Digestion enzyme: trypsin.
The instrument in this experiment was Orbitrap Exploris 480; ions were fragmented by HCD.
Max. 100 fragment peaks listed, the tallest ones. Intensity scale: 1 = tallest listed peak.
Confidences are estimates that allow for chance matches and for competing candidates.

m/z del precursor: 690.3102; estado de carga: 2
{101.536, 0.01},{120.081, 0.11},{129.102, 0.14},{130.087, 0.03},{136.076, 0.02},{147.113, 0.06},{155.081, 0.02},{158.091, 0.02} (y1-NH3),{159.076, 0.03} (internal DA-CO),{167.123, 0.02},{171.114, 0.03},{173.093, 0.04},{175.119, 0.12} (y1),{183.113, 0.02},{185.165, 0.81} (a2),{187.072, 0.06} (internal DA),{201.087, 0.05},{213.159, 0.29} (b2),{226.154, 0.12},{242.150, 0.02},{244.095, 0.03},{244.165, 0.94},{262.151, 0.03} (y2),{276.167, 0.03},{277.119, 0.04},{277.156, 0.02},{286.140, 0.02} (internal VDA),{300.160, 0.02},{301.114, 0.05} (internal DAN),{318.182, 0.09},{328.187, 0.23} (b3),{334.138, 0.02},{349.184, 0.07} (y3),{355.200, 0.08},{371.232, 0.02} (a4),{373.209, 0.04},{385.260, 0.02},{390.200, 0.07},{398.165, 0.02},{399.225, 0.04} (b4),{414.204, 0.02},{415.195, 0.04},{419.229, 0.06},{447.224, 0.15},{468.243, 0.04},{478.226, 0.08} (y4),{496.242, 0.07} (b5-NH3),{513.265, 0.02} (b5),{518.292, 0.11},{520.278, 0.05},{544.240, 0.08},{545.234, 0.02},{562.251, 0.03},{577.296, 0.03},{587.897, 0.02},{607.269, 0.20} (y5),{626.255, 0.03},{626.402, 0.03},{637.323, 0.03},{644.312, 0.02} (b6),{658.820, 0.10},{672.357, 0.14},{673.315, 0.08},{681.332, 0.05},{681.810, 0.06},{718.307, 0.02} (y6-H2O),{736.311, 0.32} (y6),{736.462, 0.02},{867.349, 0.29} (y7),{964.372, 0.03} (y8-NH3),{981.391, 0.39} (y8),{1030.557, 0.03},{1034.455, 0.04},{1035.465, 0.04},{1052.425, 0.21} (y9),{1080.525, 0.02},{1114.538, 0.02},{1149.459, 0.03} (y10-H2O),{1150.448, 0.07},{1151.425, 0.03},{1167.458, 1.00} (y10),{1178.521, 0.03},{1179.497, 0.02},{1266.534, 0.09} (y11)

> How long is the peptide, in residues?
Number of residues: 12.

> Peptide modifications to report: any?
None to report.

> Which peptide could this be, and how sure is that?
LVDANMEEESSR (very strong, 99%)

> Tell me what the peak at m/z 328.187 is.
m/z 328.187 is identified as b3, representing the first 3 residues (LVD), charge 1+.